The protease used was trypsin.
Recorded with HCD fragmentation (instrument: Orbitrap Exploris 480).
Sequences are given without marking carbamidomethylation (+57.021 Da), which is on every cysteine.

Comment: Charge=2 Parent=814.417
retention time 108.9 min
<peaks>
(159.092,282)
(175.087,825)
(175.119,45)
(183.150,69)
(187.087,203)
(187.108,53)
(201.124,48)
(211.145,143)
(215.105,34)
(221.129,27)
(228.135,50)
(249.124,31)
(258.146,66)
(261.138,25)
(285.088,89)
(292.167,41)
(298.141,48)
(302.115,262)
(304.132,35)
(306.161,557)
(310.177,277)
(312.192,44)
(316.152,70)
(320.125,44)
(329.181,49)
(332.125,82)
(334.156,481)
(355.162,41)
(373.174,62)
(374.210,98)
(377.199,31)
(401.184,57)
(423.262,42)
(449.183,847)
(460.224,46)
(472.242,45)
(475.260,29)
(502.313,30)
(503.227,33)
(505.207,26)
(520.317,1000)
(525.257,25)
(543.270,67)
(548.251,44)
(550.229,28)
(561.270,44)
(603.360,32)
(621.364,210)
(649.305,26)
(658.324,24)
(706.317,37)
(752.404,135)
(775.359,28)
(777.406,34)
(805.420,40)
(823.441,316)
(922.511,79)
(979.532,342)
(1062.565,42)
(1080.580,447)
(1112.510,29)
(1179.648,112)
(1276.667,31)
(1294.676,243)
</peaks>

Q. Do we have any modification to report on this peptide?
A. No, none to report.

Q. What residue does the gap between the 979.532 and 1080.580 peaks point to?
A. For a gap of 101.048, the match is threonine (T), with residue mass 101.048.

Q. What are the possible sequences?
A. FWDVTGVAMTPLYK, 0.99

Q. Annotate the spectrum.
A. immonium W = 159.092; int. PL-CO = 183.150; int. DV-CO = 187.108; int. VT = 201.124; int. PL = 211.145; int. DV = 215.105; int. GVA = 228.135; int. VTG = 258.146; y2-H2O = 292.167; int. DVT-H2O = 298.141; int. WD = 302.115; int. AMT = 304.132; a2 = 306.161; y2 = 310.177; int. TPL = 312.192; int. DVT = 316.152; int. TGVA = 329.181; b2 = 334.156; int. DVTG = 373.174; int. PLY = 374.210; int. WDV = 401.184; y3 = 423.262; b3 = 449.183; int. TPLY = 475.260; y4 = 520.317; b4 = 548.251; y5 = 621.364; b5 = 649.305; b6 = 706.317; y6 = 752.404; y7 = 823.441; y8 = 922.511; y9 = 979.532; y10-H2O = 1062.565; y10 = 1080.580; y11 = 1179.648; y12-H2O = 1276.667; y12 = 1294.676

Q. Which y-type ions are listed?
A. y2, y3, y4, y5, y6, y7, y8, y9, y10, y11 and y12.

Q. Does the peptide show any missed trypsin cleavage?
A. Count: 0.